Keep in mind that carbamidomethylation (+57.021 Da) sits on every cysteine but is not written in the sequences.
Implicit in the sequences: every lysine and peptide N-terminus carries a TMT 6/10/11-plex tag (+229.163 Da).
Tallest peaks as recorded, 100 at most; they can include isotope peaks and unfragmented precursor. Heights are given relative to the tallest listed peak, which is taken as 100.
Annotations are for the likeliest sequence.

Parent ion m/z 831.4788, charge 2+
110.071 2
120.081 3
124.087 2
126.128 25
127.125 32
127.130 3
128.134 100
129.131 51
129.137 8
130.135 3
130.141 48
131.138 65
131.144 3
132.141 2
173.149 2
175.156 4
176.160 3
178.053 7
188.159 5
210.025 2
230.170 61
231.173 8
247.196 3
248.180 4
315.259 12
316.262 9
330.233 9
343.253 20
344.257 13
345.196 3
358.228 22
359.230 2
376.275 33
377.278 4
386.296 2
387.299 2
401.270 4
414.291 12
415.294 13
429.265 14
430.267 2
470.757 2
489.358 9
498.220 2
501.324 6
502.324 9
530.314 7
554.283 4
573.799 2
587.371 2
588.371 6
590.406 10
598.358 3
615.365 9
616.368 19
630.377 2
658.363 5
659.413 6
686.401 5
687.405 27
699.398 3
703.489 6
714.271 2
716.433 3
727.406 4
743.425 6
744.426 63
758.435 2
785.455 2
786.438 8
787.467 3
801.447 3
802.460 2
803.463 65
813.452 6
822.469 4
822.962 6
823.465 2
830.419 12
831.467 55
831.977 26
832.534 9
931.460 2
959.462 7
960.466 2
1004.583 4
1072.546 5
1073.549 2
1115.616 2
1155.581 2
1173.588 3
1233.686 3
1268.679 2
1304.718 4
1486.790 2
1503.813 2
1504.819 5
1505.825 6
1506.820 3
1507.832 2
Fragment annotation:
126.128,reporter
127.125,reporter
127.130,reporter
128.134,reporter
129.131,reporter
129.137,reporter
130.135,reporter
130.141,reporter
131.138,reporter
131.144,reporter
132.141,reporter M+1
230.170,whole tag
231.173,whole tag M+1
330.233,a(1)
358.228,b(1)
359.230,b(1) M+1
376.275,y(1)
377.278,y(1) M+1
401.270,a(2)
429.265,b(2)
430.267,b(2) M+1
489.358,y(2)
530.314,b(3)
590.406,y(3)
703.489,y(4)
822.469,precursor-18^2
822.962,precursor-17^2
823.465,precursor-17^2 M+1
931.460,a(7)
959.462,b(7)
960.466,b(7) M+1
1004.583,y(7)
1072.546,b(8)
1073.549,b(8) M+1
1115.616,y(8)-17
1155.581,b(9)-18
1173.588,b(9)
1233.686,y(9)
1304.718,y(10)
Sequence: QATQGDELTIK (99%)
Modified residues: only the fixed ones; Elemental formula: C66[13C]8H126N16[15N]2O24; Monoisotopic mass: 1660.9401 Da; Share of listed intensity explained: 52%; Cleavages seen: 8 of 10; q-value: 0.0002; Residues the ladder does not order: G5-E7

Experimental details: Peptides were produced with trypsin as the protease.